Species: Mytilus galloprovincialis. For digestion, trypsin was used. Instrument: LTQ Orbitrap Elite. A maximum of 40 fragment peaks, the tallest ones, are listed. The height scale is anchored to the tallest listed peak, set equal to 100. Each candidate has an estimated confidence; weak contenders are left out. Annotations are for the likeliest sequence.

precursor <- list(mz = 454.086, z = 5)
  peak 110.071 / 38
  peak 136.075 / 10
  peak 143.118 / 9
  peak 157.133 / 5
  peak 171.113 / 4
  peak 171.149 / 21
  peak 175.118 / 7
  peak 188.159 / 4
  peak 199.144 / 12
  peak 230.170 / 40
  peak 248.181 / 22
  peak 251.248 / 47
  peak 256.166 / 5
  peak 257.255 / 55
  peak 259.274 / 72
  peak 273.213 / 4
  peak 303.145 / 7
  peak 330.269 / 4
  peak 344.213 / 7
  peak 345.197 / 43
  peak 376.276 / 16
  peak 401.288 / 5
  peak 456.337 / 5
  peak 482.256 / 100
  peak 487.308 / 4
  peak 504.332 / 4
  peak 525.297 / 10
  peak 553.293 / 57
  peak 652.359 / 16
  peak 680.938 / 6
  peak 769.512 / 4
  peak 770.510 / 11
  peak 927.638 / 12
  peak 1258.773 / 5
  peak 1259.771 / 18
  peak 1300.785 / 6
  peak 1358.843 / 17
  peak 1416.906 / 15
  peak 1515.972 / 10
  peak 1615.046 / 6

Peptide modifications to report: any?
Yes, it is modified: a TMT 6/10/11-plex tag on the N-terminus, a TMT 6/10/11-plex tag on K13 and a TMT 6/10/11-plex tag on K14.

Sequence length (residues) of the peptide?
14 residues in total.

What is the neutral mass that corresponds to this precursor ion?
That works out to 2265.394 Da: (m/z − 1.00728) × 5.

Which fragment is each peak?
376.276 y1; 927.638 y4; 1416.906 y8; 1515.972 y9; 1615.046 y10; 345.197 b1; 482.256 b2; 553.293 b3; 652.359 b4; 525.297 a3; 143.118 AV-CO internal; 171.113 AV internal; 171.149 VV-CO internal; 199.144 VV internal; 256.166 VVG internal; 110.071 imm. H; 136.075 imm. Y; 230.170 intact tag

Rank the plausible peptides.
(+229.16)-DHAVVVGIYRPPK(+229.16)K(+229.16) - 99%

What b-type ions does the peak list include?
b1, b2, b3 and b4.

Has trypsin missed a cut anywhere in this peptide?
Missed sites: 1, after K13.

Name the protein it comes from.
rRNA 2'-O-methyltransferase fibrillarin (MGAL_10B073723, A0A8B6ENU1), residues 300 to 313.

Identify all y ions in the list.
y1, y4, y8, y9 and y10.